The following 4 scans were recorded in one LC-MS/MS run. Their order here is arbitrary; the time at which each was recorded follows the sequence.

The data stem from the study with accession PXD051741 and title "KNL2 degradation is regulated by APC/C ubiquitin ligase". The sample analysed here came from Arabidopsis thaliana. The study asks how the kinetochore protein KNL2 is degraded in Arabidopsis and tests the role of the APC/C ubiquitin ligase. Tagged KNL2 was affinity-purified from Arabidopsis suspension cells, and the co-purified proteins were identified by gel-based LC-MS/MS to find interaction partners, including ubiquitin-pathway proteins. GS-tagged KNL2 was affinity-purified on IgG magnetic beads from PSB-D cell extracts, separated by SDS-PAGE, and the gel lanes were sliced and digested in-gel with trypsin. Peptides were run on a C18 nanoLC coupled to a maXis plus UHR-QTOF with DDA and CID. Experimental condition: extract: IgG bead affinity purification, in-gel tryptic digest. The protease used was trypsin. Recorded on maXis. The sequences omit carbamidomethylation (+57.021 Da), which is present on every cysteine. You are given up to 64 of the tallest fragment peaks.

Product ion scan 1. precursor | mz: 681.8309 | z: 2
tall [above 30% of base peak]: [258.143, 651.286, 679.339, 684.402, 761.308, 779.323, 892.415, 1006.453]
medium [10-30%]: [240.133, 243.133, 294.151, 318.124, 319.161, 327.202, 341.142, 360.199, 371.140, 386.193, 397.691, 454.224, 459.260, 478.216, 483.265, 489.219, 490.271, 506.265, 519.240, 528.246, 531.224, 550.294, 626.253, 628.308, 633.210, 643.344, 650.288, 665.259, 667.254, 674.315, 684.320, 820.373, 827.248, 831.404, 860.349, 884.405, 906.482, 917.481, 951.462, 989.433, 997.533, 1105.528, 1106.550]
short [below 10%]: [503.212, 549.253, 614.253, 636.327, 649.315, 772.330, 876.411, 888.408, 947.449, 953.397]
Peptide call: GSIVNLEMENEK, 99%
Peak assignments:
240.133,b_3-H2O
258.143,b_3
327.202,internal IVN
454.224,b_5-NH3
519.240,y_4
650.288,y_5
761.308,y_6-H2O
779.323,y_6
892.415,y_7
989.433,y_8-NH3
1006.453,y_8
1105.528,y_9
Retention time: 37.6 min

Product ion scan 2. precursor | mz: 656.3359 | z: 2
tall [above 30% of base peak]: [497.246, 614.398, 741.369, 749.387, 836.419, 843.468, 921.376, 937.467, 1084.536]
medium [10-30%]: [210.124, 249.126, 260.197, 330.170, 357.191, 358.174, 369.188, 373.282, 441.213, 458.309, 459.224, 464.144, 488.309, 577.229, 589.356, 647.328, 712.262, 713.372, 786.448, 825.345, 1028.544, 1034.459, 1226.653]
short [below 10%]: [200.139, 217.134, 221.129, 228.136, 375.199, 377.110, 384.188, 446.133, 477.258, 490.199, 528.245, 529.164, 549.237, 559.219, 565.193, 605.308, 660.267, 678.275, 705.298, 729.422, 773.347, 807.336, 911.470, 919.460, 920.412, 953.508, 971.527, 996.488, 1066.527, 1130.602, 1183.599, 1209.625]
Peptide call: QVFTSCTDLLK, 99%
Peak assignments:
200.139,a_2
210.124,b_2-H2O
228.136,b_2
260.197,y_2
357.191,b_3-H2O
358.174,b_3-NH3
373.282,y_3
375.199,b_3
377.110,internal CTD
459.224,b_4-NH3
464.144,internal SCTD
488.309,y_4
490.199,internal CTDL
589.356,y_5
647.328,precursor-H2O(2+)
705.298,b_6-H2O
749.387,y_6
807.336,b_7-NH3
836.419,y_7
919.460,y_8-H2O
921.376,b_8-H2O
937.467,y_8
1034.459,b_9-H2O
1066.527,y_9-H2O
1084.536,y_9
1183.599,y_10
Probably mixed in: RPDQPFPTGQGGDGVGLLR, 3+, precursor 656.34. Ions: b_3 369.188, y_4 458.309, b_4 497.246, y_6 614.398, y_7 729.422, b_6 741.369, y_8 786.448, y_9 843.468, y_10 971.527, b_9 996.488, y_11 1028.544, y_13 1226.653
Retention time: 41.6 min

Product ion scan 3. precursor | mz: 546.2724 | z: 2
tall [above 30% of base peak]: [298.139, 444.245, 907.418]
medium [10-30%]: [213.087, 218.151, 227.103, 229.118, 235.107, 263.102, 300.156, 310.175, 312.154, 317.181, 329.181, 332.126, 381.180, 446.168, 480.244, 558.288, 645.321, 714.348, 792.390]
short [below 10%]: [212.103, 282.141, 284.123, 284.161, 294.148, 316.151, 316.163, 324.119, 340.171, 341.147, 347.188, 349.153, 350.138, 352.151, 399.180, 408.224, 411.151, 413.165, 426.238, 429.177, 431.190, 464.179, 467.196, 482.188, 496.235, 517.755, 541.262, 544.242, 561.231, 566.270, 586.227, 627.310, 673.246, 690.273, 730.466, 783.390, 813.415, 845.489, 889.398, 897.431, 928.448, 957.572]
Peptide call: AIDFSNPEAK, 99%
Peak assignments:
212.103,internal NP
218.151,y_2
227.103,internal PE
229.118,internal ID
235.107,internal FS
263.102,internal DF
298.139,internal PEA
300.156,b_3
329.181,y_3-H2O
332.126,internal DFS-H2O
341.147,internal NPE
349.153,internal FSN
350.138,internal DFS
426.238,y_4-H2O
444.245,y_4
464.179,internal DFSN
541.262,y_5-NH3
558.288,y_5
627.310,y_6-H2O
645.321,y_6
792.390,y_7
889.398,y_8-H2O
907.418,y_8
Retention time: 31.9 min

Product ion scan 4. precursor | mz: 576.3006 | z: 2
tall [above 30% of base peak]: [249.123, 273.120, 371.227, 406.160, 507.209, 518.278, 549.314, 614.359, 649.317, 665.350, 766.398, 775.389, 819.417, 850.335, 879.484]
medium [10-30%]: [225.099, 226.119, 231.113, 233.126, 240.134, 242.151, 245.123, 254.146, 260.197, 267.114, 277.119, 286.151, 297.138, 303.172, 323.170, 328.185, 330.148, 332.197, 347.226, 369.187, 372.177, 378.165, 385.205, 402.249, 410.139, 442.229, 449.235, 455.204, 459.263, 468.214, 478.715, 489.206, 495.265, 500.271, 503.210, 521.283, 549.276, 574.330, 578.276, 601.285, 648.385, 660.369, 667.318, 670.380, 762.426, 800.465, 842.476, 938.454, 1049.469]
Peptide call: SGQITFEELK, 99%
Peak assignments:
245.123,a_3
260.197,y_2
273.120,b_3
371.227,y_3-H2O
372.177,internal EEL
378.165,internal TFE
406.160,internal FEE
495.265,y_8-H2O(2+)
500.271,y_4-H2O
507.209,internal TFEE
518.278,y_4
665.350,y_5
766.398,y_6
879.484,y_7
Retention time: 37.5 min